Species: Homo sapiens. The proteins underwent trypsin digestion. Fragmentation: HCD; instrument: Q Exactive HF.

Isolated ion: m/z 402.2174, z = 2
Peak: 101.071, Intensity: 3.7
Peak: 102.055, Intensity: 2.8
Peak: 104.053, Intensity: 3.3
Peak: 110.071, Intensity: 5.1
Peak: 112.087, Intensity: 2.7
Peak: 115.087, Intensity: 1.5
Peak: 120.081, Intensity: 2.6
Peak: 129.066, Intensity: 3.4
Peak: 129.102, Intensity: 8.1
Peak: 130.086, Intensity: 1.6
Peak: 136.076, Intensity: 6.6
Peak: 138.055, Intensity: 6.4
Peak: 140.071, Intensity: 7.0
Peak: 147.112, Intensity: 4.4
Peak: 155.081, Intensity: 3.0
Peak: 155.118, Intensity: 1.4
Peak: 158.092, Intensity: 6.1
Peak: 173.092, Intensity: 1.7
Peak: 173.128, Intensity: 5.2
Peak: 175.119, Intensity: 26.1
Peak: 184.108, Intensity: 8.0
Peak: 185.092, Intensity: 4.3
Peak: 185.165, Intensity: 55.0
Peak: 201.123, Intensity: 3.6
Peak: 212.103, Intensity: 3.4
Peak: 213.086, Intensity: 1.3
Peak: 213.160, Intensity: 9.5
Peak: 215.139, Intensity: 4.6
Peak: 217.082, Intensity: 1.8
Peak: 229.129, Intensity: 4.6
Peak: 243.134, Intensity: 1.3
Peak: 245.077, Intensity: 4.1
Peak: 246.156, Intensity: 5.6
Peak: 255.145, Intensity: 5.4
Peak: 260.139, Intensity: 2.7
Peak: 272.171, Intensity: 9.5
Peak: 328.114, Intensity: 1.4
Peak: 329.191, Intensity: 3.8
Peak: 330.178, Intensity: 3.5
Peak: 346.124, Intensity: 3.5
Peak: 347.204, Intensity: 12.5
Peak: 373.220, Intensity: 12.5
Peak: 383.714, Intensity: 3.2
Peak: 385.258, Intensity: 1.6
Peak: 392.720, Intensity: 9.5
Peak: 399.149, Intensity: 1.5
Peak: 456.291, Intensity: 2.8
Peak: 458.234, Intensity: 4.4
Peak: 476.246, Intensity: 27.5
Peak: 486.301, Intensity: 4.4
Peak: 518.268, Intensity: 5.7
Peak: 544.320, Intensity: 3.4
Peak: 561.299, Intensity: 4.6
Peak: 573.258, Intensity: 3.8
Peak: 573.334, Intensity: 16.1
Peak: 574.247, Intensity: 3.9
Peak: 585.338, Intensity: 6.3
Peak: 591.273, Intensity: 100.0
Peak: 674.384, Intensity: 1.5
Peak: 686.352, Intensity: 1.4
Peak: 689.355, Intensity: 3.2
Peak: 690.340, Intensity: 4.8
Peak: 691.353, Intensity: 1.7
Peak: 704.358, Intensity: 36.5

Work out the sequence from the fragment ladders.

The precursor sits at m/z 402.2174 with charge 2+, so the neutral mass is 802.420 Da.

y ladder from the C-terminus, baseline water + proton = 19.018:
y1 175.119: +156.101 = R
y2 246.156: +71.037 = A
y3 347.204: +101.048 = T
y4 476.246: +129.042 = E
y5 591.273: +115.027 = D
y6 704.358: +113.085 = L/I
Spacing between the final y ion and MH+: 99.07 = V

Result: VLDETAR, 802.418 Da (calculated). Telling L from I takes more than these masses.

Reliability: near certain, 99%
Interpreted peaks:
- 102.055: immonium E
- 112.087: immonium R-NH3
- 155.081: TA-H2O internal
- 158.092: y1-NH3
- 173.092: TA internal
- 175.119: y1
- 185.165: a2
- 213.160: b2
- 217.082: DE-CO internal
- 229.129: y2-NH3
- 245.077: DE internal
- 246.156: y2
- 328.114: DET-H2O internal
- 329.191: y3-H2O
- 330.178: y3-NH3
- 346.124: DET internal
- 347.204: y3
- 458.234: y4-H2O
- 476.246: y4
- 573.258: y5-H2O
- 574.247: y5-NH3
- 591.273: y5
- 686.352: y6-H2O
- 704.358: y6